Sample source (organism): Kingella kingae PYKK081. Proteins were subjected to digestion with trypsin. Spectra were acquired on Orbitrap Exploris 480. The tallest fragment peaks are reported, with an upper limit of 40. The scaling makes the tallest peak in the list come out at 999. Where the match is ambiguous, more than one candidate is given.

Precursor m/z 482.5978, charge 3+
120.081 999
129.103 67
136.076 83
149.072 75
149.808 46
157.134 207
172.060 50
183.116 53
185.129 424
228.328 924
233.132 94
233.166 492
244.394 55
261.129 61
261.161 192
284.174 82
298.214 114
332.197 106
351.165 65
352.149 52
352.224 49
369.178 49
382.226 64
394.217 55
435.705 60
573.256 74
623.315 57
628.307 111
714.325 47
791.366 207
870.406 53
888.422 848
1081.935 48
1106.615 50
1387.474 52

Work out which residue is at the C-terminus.
Lysine, symbol K.

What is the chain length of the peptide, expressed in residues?
Its length is 12 residues.

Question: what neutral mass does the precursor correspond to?
Neutral mass: 1444.772 Da; formula: (m/z − 1.00728) × 3.

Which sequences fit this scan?
FLALLPYTDQHK
Probability correct: 99%

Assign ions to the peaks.
immonium F at 120.081, y1-H2O at 129.103, immonium Y at 136.076, int(LA-CO) at 157.134, int(LA) at 185.129, a2 at 233.166, b2 at 261.161, y2 at 284.174, int(LAL) at 298.214, b3 at 332.197, y7-H2O²⁺ at 435.705, y5 at 628.307, y6 at 791.366, y7-H2O at 870.406, y7 at 888.422